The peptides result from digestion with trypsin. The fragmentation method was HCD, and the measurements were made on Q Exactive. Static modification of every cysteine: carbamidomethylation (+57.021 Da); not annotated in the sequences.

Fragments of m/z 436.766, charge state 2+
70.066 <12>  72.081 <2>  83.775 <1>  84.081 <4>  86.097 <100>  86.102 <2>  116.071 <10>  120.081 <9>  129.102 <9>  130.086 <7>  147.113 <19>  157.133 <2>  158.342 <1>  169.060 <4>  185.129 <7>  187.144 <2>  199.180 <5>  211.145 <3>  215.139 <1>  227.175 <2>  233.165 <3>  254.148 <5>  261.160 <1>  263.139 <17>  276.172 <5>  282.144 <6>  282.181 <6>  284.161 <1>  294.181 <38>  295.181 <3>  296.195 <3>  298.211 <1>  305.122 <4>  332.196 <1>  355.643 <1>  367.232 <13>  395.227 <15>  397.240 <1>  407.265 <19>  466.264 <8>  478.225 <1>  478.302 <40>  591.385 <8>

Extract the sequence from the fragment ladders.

Precursor m/z 436.766 at 2+ works out to 871.517 Da neutral mass.

For the y series, read from the C-terminus and start from water plus a proton (19.018):
y1 147.113: +128.095 = K
y2 294.181: +147.068 = F
y3 407.265: +113.084 = L/I
y4 478.302: +71.037 = A
y5 591.385: +113.083 = L/I
From the final y ion to the whole peptide (MH+): 281.14 = a gap of unknown composition

The b-ion series, read from the N-terminus, with a start of 1.007 (one proton):
b(n) 169.060: +168.053 = a gap of unknown composition
b(n) 282.144: +113.084 = L/I
b(n) 395.227: +113.083 = L/I
b(n) 466.264: +71.037 = A
From the end of the b ladder to the whole peptide (MH+, less water): 388.25 = a gap of unknown composition

Partial sequence: <168.053>LLALFK. Any L could be I.

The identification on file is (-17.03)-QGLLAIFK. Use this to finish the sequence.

(-17.03)-QG weighs 168.053, for the gap of 168.053.
The whole peptide comes to 871.517 Da, against 871.517 measured.

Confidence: near certain
Interpreted peaks: {"147.113": "y1", "294.181": "y2", "407.265": "y3", "478.302": "y4", "591.385": "y5", "296.195": "y5 2+", "169.060": "b2", "282.144": "b3", "395.227": "b4", "466.264": "b5", "129.102": "y1-H2O", "130.086": "y1-NH3", "276.172": "y2-H2O", "254.148": "a3", "367.232": "a4", "157.133": "internal LA-CO", "185.129": "internal LA", "199.180": "internal LL-CO", "227.175": "internal LL", "233.165": "internal IF-CO", "261.160": "internal IF", "298.211": "internal LLA", "332.196": "internal AIF", "84.081": "immonium K-NH3", "86.097": "immonium L/I", "120.081": "immonium F"}